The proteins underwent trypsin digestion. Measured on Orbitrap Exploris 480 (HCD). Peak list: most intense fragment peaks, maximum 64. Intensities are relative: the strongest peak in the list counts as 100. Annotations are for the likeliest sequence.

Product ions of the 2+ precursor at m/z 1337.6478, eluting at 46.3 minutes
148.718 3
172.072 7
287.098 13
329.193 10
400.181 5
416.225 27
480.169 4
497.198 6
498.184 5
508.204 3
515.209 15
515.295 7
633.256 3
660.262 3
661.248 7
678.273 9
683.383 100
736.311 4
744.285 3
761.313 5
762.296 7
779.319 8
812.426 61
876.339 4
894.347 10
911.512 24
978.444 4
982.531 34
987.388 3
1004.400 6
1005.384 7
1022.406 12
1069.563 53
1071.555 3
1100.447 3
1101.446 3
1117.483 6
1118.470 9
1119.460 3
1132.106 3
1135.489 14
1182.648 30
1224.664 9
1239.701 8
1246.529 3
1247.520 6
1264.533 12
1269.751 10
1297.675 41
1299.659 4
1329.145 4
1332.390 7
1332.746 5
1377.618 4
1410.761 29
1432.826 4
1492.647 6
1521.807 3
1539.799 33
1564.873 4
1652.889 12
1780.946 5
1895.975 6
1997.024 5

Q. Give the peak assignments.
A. y3 329.193, y4 416.225, y5 515.295, y7 683.383, y8 812.426, y10 982.531, y11 1069.563, y12 1182.648, y13 1297.675, y14 1410.761, y15 1539.799, y16 1652.889, y17 1780.946, y18 1895.975, y19 1997.024, b2 172.072, b3 287.098, b4 400.181, b5 515.209, b6 678.273, b7 779.319, b8 894.347, b9 1022.406, b10 1135.489, b11 1264.533, b12 1377.618, b13 1492.647, b5-H2O 497.198, b5-NH3 498.184, b6-H2O 660.262, b6-NH3 661.248, b7-H2O 761.313, b7-NH3 762.296, b8-H2O 876.339, b9-H2O 1004.400, b9-NH3 1005.384, b10-H2O 1117.483, b10-NH3 1118.470, b11-H2O 1246.529, YTDQ internal 508.204

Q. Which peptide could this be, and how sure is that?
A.
#1 NGDLDYTDQLELDLSAVEPAVSGPR (prob. 99%)

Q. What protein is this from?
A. Aconitate hydratase (Amuc_0904, B2UQK1), residues 349 to 373.

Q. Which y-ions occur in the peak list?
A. y3, y4, y5, y7, y8, y10, y11, y12, y13, y14, y15, y16, y17, y18 and y19.

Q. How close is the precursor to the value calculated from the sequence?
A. Against the calculated m/z of 1337.6458, the error is +1.5 ppm.